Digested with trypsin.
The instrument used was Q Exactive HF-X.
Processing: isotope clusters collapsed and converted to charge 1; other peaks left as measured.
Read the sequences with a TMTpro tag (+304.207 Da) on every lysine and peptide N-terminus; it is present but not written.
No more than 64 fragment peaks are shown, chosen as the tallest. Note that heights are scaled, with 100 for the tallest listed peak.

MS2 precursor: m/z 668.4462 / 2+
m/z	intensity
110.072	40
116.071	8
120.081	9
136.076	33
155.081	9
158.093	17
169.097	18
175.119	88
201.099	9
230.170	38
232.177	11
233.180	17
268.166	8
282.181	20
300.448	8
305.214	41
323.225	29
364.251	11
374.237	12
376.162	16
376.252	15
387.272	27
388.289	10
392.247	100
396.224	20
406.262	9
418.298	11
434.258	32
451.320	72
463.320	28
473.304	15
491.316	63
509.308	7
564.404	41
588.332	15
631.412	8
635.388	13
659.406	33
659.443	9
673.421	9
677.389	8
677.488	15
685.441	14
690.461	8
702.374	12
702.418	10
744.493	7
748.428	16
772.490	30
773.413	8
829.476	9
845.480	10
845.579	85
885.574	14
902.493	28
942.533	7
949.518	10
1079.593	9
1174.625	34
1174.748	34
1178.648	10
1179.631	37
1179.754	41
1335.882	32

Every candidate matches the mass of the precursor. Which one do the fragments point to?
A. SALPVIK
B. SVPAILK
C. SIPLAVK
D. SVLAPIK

Pick B, SVPAILK.

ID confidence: 0.95
Ions assigned: 268.166 is int(VPA), 282.181 is int(PAI), 305.214 is tag ion, 364.251 is a1+, 392.247 is b1+, 451.320 is y1+, 463.320 is a2+, 473.304 is b2-H2O+, 491.316 is b2+, 564.404 is y2+, 631.412 is a4+, 659.406 is b4+, 659.443 is p-H2O++, 677.488 is y3+, 744.493 is a5+, 772.490 is b5+, 845.579 is y5+, 885.574 is b6+, 1335.882 is p+